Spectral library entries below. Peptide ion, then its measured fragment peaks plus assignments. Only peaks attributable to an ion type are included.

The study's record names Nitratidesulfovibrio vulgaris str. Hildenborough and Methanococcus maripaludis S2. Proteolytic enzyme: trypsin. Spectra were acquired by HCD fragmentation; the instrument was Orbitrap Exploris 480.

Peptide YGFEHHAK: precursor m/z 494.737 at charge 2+
110.0718 0.115 immonium H; 120.0813 0.357 immonium F; 129.1028 0.253 y1-H2O+; 130.0869 0.086 y1-NH3+; 136.0762 1.000 immonium Y;
147.1134 0.143 y1+; 193.0980 0.087 a2+; 209.1044 0.100 internal-HA; 218.1509 0.113 y2+; 221.0929 0.153 b2+;
275.1268 0.066 internal-HH; 311.1623 0.027 y5++; 355.2118 0.195 y3+; 368.1635 0.036 b3+; 375.6886 0.025 y6-H2O++;
384.6950 0.152 y6++; 413.2057 0.354 y7++; 471.1991 0.047 internal-GFEH; 486.2222 0.096 prec-NH3++; 492.2697 0.200 y4+;
603.3046 0.049 y5-H2O+; 606.2693 0.044 a5+; 621.3128 0.183 y5+; 634.2642 0.064 b5+; 743.3303 0.052 a6+;
768.3816 0.221 y6+; 771.3243 0.068 b6+; 807.3952 0.055 y7-H2O+; 825.4048 0.546 y7+
Confidence: 0.99

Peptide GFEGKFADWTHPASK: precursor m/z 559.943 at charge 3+
102.0555 0.103 immonium E; 110.0718 0.273 immonium H; 120.0813 0.459 immonium F; 129.1028 0.453 y1-H2O+; 130.0864 0.093 y1-NH3+;
147.1137 0.109 y1+; 159.0920 0.130 immonium W; 177.1031 1.000 a2+; 205.0981 0.625 b2+; 234.1466 0.100 y2+;
306.1469 0.213 a3+; 402.2369 0.436 y4+; 539.2964 0.100 y5+; 570.2662 0.117 b10++; 640.3435 0.124 y6+;
672.8397 0.153 y12++; 728.3591 0.092 y13-H2O++; 737.3633 0.109 b7+; 826.4280 0.087 y7+; 941.4531 0.093 y8+;
1012.4964 0.084 y9+; 1139.5193 0.094 b10+
Confidence: 0.99

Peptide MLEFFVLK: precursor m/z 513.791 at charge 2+
102.0555 0.017 immonium E; 104.0530 0.501 immonium M; 120.0807 0.062 immonium F; 129.1023 0.053 y1-H2O+; 130.0863 0.029 y1-NH3+;
147.1130 0.100 y1+; 213.1607 0.011 internal-VL; 215.1398 0.037 internal-LE-CO; 217.1373 1.000 a2+; 219.1500 0.018 internal-FV-CO;
242.1872 0.023 y2-H2O+; 243.1353 0.057 internal-LE; 245.1322 0.179 b2+; 247.1445 0.021 internal-FV; 249.1237 0.015 internal-EF-CO;
260.1975 0.170 y2+; 267.1494 0.021 internal-FF-CO; 277.1190 0.087 internal-EF; 295.1441 0.059 internal-FF; 359.2661 0.122 y3+;
374.1752 0.035 b3+; 390.2039 0.047 internal-LEF; 394.2121 0.077 internal-FFV; 406.1765 0.061 internal-EFF-H2O; 424.1879 0.228 internal-EFF;
506.3350 0.121 y4+; 523.2562 0.128 internal-EFFV; 537.2703 0.054 internal-LEFF; 653.4031 0.228 y5+; 764.4358 0.086 y6-H2O+;
782.4460 0.674 y6+; 895.5309 0.368 y7+
Confidence: 0.99

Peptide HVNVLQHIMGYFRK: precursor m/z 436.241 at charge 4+
101.0715 0.165 immonium Q; 104.0533 0.150 immonium M; 110.0717 1.000 immonium H; 120.0811 0.115 immonium F; 129.1028 0.101 y1-H2O+;
130.0869 0.057 y1-NH3+; 136.0762 0.354 immonium Y; 147.1136 0.089 y1+; 186.1247 0.078 internal-VN-CO; 209.1407 0.193 a2+;
214.1189 0.076 internal-VN; 223.1563 0.167 internal-HI-CO; 237.1355 0.266 b2+; 251.1513 0.136 internal-HI; 266.1267 0.049 internal-QH;
303.2166 0.090 y2+; 333.1684 0.295 b3-H2O+; 351.1805 0.381 b3+; 379.2111 0.124 internal-LQH; 401.2083 0.061 y6++;
414.7289 0.374 b7++; 431.9828 0.078 prec-NH3++++; 432.2294 0.072 prec-NH3++++ M+1; 457.7532 0.082 y7++; 471.2727 0.122 b8++;
526.2806 0.404 y8++; 535.3402 0.051 a5+; 536.7916 0.046 b9++; 563.3335 0.193 b5+; 565.3022 0.121 b10++;
581.8004 0.538 y9-NH3++; 590.3124 0.143 y9++; 613.3508 0.132 y4+; 646.8520 0.152 y10++; 670.3698 0.510 y5+;
691.3906 0.265 b6+; 753.4151 0.051 y12++; 801.4112 0.584 y6+; 828.4597 0.053 b7+; 914.4973 0.309 y7+;
1051.5518 0.054 y8+
Confidence: 0.99